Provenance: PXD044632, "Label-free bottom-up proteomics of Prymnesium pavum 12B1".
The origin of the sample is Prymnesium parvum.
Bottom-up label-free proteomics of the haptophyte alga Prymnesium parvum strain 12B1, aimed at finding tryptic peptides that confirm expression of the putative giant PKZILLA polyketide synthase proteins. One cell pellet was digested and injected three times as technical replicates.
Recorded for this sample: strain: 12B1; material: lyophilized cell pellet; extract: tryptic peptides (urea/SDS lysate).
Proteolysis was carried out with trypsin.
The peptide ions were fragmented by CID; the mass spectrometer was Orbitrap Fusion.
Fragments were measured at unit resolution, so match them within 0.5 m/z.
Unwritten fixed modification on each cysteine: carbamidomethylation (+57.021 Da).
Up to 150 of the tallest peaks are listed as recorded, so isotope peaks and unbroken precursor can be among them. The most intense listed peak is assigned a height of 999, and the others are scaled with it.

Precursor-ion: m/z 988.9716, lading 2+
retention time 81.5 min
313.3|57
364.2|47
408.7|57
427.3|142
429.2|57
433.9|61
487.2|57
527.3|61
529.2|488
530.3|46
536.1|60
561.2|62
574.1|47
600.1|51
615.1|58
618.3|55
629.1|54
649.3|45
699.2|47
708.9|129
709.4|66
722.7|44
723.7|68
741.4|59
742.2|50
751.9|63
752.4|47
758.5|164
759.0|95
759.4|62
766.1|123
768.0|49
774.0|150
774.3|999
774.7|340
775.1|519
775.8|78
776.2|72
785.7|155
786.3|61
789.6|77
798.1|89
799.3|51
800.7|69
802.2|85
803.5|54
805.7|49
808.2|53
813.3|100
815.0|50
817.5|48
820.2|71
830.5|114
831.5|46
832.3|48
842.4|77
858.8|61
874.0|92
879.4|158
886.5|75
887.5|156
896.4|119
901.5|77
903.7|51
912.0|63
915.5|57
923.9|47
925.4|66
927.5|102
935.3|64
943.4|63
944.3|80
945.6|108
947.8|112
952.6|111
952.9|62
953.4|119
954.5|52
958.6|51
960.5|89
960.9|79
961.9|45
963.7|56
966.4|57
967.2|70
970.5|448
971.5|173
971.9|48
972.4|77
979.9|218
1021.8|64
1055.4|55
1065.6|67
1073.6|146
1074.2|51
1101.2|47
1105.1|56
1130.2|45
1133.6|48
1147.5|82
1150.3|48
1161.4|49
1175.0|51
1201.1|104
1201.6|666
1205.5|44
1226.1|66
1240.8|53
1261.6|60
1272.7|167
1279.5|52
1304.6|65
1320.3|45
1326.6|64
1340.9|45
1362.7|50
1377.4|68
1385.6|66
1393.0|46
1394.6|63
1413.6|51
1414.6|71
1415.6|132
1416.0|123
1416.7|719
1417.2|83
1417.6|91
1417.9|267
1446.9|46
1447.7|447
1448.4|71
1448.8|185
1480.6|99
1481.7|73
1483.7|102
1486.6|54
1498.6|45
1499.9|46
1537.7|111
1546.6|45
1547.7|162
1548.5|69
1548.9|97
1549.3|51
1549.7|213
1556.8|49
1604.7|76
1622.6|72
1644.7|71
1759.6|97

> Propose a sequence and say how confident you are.
GGAFGDSLAGAGGENTFLHAK (99%)

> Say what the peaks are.
487.2	b6-H2O
758.5	b9-H2O
830.5	y7
831.5	y7 13C
896.4	y18 2+
943.4	b12-H2O
960.5	y20 2+
979.9	p-H2O 2+
1073.6	y10
1147.5	b14
1201.6	y12
1261.6	b15
1272.7	y13
1362.7	b16
1385.6	y14
1604.7	b18-H2O
1644.7	y17
1759.6	b19

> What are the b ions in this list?
b14, b15, b16 and b19.

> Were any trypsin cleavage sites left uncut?
Missed sites: 0.